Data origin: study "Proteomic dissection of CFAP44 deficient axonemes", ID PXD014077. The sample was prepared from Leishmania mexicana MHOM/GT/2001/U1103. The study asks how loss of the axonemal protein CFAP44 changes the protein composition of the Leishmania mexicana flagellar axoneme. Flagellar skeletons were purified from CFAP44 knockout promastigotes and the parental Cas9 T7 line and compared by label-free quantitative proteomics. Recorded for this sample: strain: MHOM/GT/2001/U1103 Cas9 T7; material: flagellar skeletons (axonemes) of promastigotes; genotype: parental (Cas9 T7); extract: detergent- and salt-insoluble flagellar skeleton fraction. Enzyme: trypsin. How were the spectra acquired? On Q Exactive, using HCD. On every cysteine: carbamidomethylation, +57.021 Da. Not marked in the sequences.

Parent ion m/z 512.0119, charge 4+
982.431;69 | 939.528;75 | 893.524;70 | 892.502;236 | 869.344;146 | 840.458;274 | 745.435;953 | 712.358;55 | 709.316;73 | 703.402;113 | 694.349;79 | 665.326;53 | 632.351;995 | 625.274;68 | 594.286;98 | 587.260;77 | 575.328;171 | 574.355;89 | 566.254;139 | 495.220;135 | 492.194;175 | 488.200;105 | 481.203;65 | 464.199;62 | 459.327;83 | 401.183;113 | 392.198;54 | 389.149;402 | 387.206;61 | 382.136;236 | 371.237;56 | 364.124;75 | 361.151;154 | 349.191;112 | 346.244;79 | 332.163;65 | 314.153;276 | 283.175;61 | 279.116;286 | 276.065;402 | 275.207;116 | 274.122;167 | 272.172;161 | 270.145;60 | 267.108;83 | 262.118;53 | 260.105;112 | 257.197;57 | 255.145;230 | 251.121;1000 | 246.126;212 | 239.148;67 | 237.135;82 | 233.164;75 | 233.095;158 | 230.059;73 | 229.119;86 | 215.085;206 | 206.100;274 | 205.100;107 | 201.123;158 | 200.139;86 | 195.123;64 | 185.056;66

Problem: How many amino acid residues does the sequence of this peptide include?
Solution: 17 residues in total.

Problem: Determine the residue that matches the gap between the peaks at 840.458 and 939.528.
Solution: For a gap of 99.070, the match is valine (V), with residue mass 99.068.

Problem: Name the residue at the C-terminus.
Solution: It is lysine (K).

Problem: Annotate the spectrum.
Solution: 275.207 y2, 346.244 y3, 459.327 y4, 574.355 y5, 703.402 y6, 840.458 y7, 939.528 y8, 233.095 b2, 332.163 b3, 492.194 b4, 257.197 y2-18, 712.358 y12-17(2+), 215.085 b2-18, 314.153 b3-18, 587.260 b5-18, 205.100 a2, 464.199 a4

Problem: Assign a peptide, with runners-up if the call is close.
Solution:
* MTVCLLCDLVHEDIAKK [near certain, 99%]

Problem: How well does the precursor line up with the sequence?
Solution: The computed m/z is 512.0112; the error is therefore +1.4 ppm.

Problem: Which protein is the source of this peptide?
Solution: Putative 60S ribosomal protein L10a (LMXM_18_0620, E9ARK0), residues 60 to 76.

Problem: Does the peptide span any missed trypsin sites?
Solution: 1; cleavage was missed after K16.